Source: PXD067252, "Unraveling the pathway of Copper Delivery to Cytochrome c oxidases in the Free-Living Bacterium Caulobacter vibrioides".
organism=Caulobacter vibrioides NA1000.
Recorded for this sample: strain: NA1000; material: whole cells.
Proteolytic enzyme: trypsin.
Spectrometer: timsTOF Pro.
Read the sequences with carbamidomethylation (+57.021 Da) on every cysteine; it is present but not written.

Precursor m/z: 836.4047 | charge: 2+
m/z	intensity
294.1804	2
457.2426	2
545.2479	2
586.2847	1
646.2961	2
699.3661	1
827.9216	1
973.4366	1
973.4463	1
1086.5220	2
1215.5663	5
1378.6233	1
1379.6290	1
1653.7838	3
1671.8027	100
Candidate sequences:
* CRIDTPTELEYFK | 99%
Mods: only the fixed ones
Molecular formula: C74H114N18O24S
Calculated monoisotopic mass: 1670.7974 Da
Mass error: -1.5 ppm
Intensity explained: 95%
Backbone bonds with an ion: 6 of 12
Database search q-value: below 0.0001
Protein: Aconitate hydratase (acnA, A0A0H3CE29)
Order not fixed by the main ion series: C1-D4, P6-E8, F12-K13
Peak annotations:
1671.8027: p
1215.5663: b10
545.2479: b4
1086.5220: b9
646.2961: b5
457.2426: y3
294.1804: y2
973.4366: b8
1379.6290: b11 isotope
1378.6233: b11
586.2847: y4
699.3661: y5